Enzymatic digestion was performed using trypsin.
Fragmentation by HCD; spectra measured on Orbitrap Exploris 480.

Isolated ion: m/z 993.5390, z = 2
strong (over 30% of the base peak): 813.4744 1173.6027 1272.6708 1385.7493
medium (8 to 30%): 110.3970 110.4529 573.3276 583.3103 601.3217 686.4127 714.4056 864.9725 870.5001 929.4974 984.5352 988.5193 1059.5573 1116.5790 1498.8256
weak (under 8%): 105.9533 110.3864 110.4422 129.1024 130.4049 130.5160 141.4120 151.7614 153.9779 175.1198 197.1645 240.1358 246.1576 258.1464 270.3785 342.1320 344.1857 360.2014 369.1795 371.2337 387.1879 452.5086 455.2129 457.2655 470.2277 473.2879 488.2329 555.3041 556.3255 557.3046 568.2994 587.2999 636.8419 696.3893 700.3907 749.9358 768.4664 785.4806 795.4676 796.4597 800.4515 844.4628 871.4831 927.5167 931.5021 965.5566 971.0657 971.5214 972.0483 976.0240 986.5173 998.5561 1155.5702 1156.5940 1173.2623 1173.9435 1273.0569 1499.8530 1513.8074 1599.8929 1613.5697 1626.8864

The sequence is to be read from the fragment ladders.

The neutral mass of the precursor (m/z 993.5390, 2+) is 1985.063 Da.

For the y series, read from the C-terminus and start from water plus a proton (19.018):
y1 175.1198: +156.1020 = R
y2 246.1576: +71.0378 = A
y3 360.2014: +114.0438 = N
y4 473.2879: +113.0865 = L/I
y ion 844.4628: +371.1749 = a gap of unknown composition
y ion 931.5021: +87.0393 = S
y ion 988.5193: +57.0172 = G
y ion 1059.5573: +71.0380 = A
y ion 1116.5790: +57.0217 = G
y ion 1173.6027: +57.0237 = G
y ion 1272.6708: +99.0681 = V
y ion 1385.7493: +113.0785 = L/I
y ion 1498.8256: +113.0763 = L/I
y ion 1599.8929: +101.0673 = T
MH+ - last y ion: 386.18 = a gap of unknown composition

b series, read from the N-terminus, beginning at a proton (1.007):
b2 258.1464: +257.1391 = possibly E + K, or R + T
b3 387.1879: +129.0415 = E
b4 488.2329: +101.0450 = T
b5 601.3217: +113.0888 = L/I
b6 714.4056: +113.0839 = L/I
b7 813.4744: +99.0688 = V
b8 870.5001: +57.0257 = G
b9 927.5167: +57.0166 = G
b10 998.5561: +71.0394 = A
b ion 1513.8074: +515.2513 = a gap of unknown composition
b ion 1626.8864: +113.0790 = L/I
Last b ion to whole peptide (MH+, less water): 341.17 = a gap of unknown composition

Result: [gap 257.1391]ETLLVGGAGS[gap 371.1749]LNAR, incomplete where a mass is shown. I and L are not distinguished.

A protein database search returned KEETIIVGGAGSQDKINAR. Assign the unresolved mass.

- KE: calculated 257.138, observed 257.1391
- QDK: calculated 371.180, observed 371.1749
Its calculated mass is 1985.054 Da, and the precursor gives 1985.063.

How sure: confident
Marked peaks: 175.1198 -> y1+ | 240.1358 -> b2-H2O+ | 246.1576 -> y2+ | 258.1464 -> b2+ | 344.1857 -> internal-ETI | 360.2014 -> y3+ | 369.1795 -> b3-H2O+ | 387.1879 -> b3+ | 457.2655 -> internal-ETII | 470.2277 -> b4-H2O+ | 473.2879 -> y4+ | 488.2329 -> b4+ | 573.3276 -> a5+ | 583.3103 -> b5-H2O+ | 587.2999 -> y12++ | 601.3217 -> b5+ | 636.8419 -> y13++ | 686.4127 -> a6+ | 696.3893 -> b6-H2O+ | 714.4056 -> b6+ | 785.4806 -> a7+ | 795.4676 -> b7-H2O+ | 796.4597 -> b7-NH3+ | 800.4515 -> y16++ | 813.4744 -> b7+ | 844.4628 -> y7+ | 864.9725 -> y17++ | 870.5001 -> b8+ | 927.5167 -> b9+ | 929.4974 -> y18++ | 931.5021 -> y8+ | 984.5352 -> prec-H2O++ | 988.5193 -> y9+ | 998.5561 -> b10+ | 1059.5573 -> y10+ | 1116.5790 -> y11+ | 1173.6027 -> y12+ | 1272.6708 -> y13+ | 1385.7493 -> y14+ | 1498.8256 -> y15+ | 1513.8074 -> b15+ | 1599.8929 -> y16+ | 1626.8864 -> b16+